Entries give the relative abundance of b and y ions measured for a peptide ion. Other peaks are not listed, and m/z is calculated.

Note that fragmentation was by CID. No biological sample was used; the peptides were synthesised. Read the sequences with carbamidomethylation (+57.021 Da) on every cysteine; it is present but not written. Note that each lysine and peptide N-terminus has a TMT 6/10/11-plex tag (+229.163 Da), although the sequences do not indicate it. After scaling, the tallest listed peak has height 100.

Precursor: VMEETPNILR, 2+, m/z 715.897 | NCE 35
288.203[3] [y(2)+]
329.239[58] [b(1)+]
401.287[6] [y(3)+]
460.279[27] [b(2)+]
515.330[5] [y(4)+]
589.322[74] [b(3)+]
612.383[37] [y(5)+]
718.364[8] [b(4)+]
819.412[69] [b(5)+]
842.473[48] [y(7)+]
971.516[39] [y(8)+]
1030.508[36] [b(7)+]
1102.556[100] [y(9)+]
1143.592[29] [b(8)+]
1256.676[44] [b(9)+]

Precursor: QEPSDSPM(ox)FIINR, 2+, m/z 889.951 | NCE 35
358.229[12] [b(1)+]
487.271[29] [b(2)+]
786.383[100] [b(5)+]
873.415[6] [b(6)+]
993.519[59] [y(8)+]
1292.630[24] [y(11)+]

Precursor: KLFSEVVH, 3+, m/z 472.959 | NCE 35
156.077[13] [y(1)+]
255.145[2] [y(2)+]
294.218[1] [b(1)++]
350.760[1] [b(2)++]
359.182[2] [y(6)++]
424.294[3] [b(3)++]
532.331[34] [b(5)++]
581.865[48] [b(6)++]
631.400[100] [b(7)++]

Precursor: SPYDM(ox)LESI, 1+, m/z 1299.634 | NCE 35
577.318[6] [b(3)+]
692.345[100] [b(4)+]
839.381[10] [b(5)+]
952.465[15] [b(6)+]
983.439[27] [y(8)+]
1081.507[40] [b(7)+]
1168.539[23] [b(8)+]

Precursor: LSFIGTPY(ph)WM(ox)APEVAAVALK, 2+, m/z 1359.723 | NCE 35
376.276[1] [y(1)+]
430.286[11] [b(2)+]
489.360[17] [y(2)+]
560.397[45] [y(3)+]
577.355[40] [b(3)+]
659.465[21] [y(4)+]
690.439[90] [b(4)+]
730.502[25] [y(5)+]
747.460[32] [b(5)+]
765.931[3] [y(12)++]
801.540[26] [y(6)+]
848.508[85] [b(6)+]
900.608[19] [y(7)+]
935.972[6] [y(14)++]
1015.007[3] [y(16)++]
1029.651[3] [y(8)+]
1071.549[3] [y(17)++]
1126.703[100] [y(9)+]
1145.083[4] [y(18)++]
1188.590[8] [b(8)+]
1197.740[45] [y(10)+]
1344.776[8] [y(11)+]
1374.670[4] [b(9)+]
1521.705[12] [b(10)+]
1530.855[13] [y(12)+]
1592.742[23] [b(11)+]
1773.885[18] [y(13)+]
1818.838[6] [b(13)+]
1870.938[77] [y(14)+]
1917.906[5] [b(14)+]
1971.985[11] [y(15)+]
1988.943[7] [b(15)+]

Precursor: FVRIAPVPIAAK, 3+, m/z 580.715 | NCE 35
316.708[7] [b(3)++]
364.747[36] [y(5)++]
373.250[3] [b(4)++]
376.276[24] [y(1)+]
377.239[6] [b(1)+]
408.768[16] [b(5)++]
447.313[44] [y(2)+]
457.295[23] [b(6)++]
476.307[2] [b(2)+]
498.326[4] [y(8)++]
506.829[79] [b(7)++]
518.350[100] [y(3)+]
554.868[33] [y(9)++]
611.897[54] [b(9)++]
631.434[21] [y(4)+]
632.408[9] [b(3)+]
647.416[45] [b(10)++]
682.453[16] [y(11)++]
728.487[81] [y(5)+]
816.529[5] [b(5)+]
827.555[3] [y(6)+]
924.608[7] [y(7)+]
995.645[11] [y(8)+]
1012.651[36] [b(7)+]
1108.729[1] [y(9)+]
1222.787[2] [b(9)+]
1293.824[1] [b(10)+]
1364.862[1] [b(11)+]

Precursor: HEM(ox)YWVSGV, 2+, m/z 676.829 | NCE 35
262.140[12] [y(3)+]
361.208[9] [y(4)+]
367.229[2] [b(1)+]
403.689[8] [b(4)++]
496.729[100] [b(5)++]
546.263[88] [b(6)++]
547.287[68] [y(5)+]
589.779[90] [b(7)++]
618.289[27] [b(8)++]
643.307[8] [b(3)+]
710.351[2] [y(6)+]
806.370[22] [b(4)+]
857.386[1] [y(7)+]
986.429[1] [y(8)+]
992.450[39] [b(5)+]
1091.518[55] [b(6)+]
1178.550[5] [b(7)+]

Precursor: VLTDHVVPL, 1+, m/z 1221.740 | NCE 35
442.323[1] [b(2)+]
543.370[1] [b(3)+]
658.397[22] [b(4)+]
795.456[16] [b(5)+]
893.509[2] [y(8)+]
894.525[41] [b(6)+]
993.593[100] [b(7)+]
1090.646[2] [b(8)+]

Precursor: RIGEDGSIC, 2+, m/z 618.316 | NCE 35
179.048[3] [y(1)+]
292.133[3] [y(2)+]
343.213[6] [b(4)++]
379.165[2] [y(3)+]
386.271[3] [b(1)+]
400.727[100] [b(5)++]
429.238[4] [b(6)++]
436.186[1] [y(4)+]
472.754[15] [b(7)++]
499.355[3] [b(2)+]
529.296[27] [b(8)++]
556.377[11] [b(3)+]
685.419[2] [b(4)+]
737.277[1] [y(7)+]
800.446[10] [b(5)+]
850.361[3] [y(8)+]
857.468[1] [b(6)+]
944.500[4] [b(7)+]
1057.584[7] [b(8)+]

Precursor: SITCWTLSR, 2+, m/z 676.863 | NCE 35
262.151[8] [y(2)+]
317.202[46] [b(1)+]
331.685[2] [y(5)++]
375.235[10] [y(3)+]
430.286[39] [b(2)+]
476.283[17] [y(4)+]
531.334[28] [b(3)+]
662.362[35] [y(5)+]
691.365[42] [b(4)+]
822.393[30] [y(6)+]
877.444[49] [b(5)+]
923.440[100] [y(7)+]
978.492[86] [b(6)+]
1036.524[71] [y(8)+]
1091.576[50] [b(7)+]
1178.608[52] [b(8)+]

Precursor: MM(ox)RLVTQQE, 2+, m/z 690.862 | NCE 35
276.119[17] [y(2)+]
361.211[12] [b(1)+]
389.219[2] [b(4)++]
404.178[3] [y(3)+]
438.753[6] [b(5)++]
489.277[7] [b(6)++]
505.225[12] [y(4)+]
508.246[4] [b(2)+]
510.761[3] [y(8)++]
553.307[28] [b(7)++]
604.294[6] [y(5)+]
617.336[100] [b(8)++]
664.347[12] [b(3)+]
717.378[5] [y(6)+]
777.431[5] [b(4)+]
873.479[9] [y(7)+]
876.500[29] [b(5)+]
977.547[9] [b(6)+]
1020.514[10] [y(8)+]
1105.606[12] [b(7)+]

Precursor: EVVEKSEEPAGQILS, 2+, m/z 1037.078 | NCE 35
359.213[3] [b(1)+]
458.281[3] [b(2)+]
557.350[4] [b(3)+]
630.366[6] [b(7)++]
685.388[8] [y(7)+]
686.392[9] [b(4)+]
694.385[10] [y(11)++]
743.414[6] [b(9)++]
778.932[17] [b(10)++]
807.443[12] [b(11)++]
808.441[3] [y(13)++]
814.430[2] [y(8)+]
857.975[13] [y(14)++]
871.472[44] [b(12)++]
928.014[100] [b(13)++]
943.473[21] [y(9)+]
984.556[86] [b(14)++]
1043.650[3] [b(5)+]
1130.682[2] [b(6)+]
1259.725[9] [b(7)+]
1387.763[4] [y(11)+]
1388.767[29] [b(8)+]
1516.806[2] [y(12)+]
1556.857[1] [b(10)+]
1613.879[1] [b(11)+]
1615.874[2] [y(13)+]
1714.943[1] [y(14)+]

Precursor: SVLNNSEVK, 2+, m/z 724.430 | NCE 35
317.202[56] [b(1)+]
376.276[100] [y(1)+]
416.271[75] [b(2)+]
475.344[96] [y(2)+]
529.355[69] [b(3)+]
604.387[23] [y(3)+]
643.398[52] [b(4)+]
691.419[67] [y(4)+]
757.441[35] [b(5)+]
805.462[46] [y(5)+]
844.473[21] [b(6)+]
919.505[87] [y(6)+]
973.515[85] [b(7)+]
1032.589[88] [y(7)+]
1072.584[54] [b(8)+]
1131.657[31] [y(8)+]